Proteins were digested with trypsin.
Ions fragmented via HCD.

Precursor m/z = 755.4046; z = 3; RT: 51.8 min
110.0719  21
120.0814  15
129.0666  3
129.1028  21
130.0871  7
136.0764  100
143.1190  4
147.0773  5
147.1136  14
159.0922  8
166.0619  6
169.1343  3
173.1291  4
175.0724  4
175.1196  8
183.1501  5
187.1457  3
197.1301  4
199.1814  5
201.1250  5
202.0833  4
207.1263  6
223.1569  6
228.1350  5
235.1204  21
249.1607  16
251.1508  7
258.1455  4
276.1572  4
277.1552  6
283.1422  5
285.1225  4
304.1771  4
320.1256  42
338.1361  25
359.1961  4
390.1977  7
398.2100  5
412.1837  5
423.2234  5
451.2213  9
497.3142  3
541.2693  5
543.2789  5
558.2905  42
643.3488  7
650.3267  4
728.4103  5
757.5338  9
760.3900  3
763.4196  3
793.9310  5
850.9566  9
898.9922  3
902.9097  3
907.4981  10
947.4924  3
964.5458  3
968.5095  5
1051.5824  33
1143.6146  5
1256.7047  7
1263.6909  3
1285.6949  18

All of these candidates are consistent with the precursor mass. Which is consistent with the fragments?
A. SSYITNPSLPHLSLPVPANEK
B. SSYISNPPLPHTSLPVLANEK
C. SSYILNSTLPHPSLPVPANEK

It's C: SSYILNSTLPHPSLPVPANEK.

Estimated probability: 0.99
Matched peaks: 147.1136 y1 | 276.1572 y2 | 390.1977 y3 | 558.2905 y5 | 1051.5824 y10 | 1285.6949 y12 | 643.3488 y12++ | 793.9310 y15++ | 850.9566 y16++ | 907.4981 y17++ | 175.0724 b2 | 338.1361 b3 | 451.2213 b4 | 129.1028 y1-H2O | 130.0871 y1-NH3 | 258.1455 y2-H2O | 541.2693 y5-NH3 | 898.9922 y17-NH3++ | 320.1256 b3-H2O | 147.0773 a2 | 423.2234 a4 | 169.1343 internal-PV-CO | 173.1291 internal-SL-CO | 197.1301 internal-PV | 201.1250 internal-SL | 202.0833 internal-NS | 207.1263 internal-PH-CO | 228.1350 internal-LN | 235.1204 internal-PH | 249.1607 internal-YI-CO | 277.1552 internal-YI | 283.1422 internal-PAN | 412.1837 internal-PANE | 110.0719 Imm-H | 136.0764 Imm-Y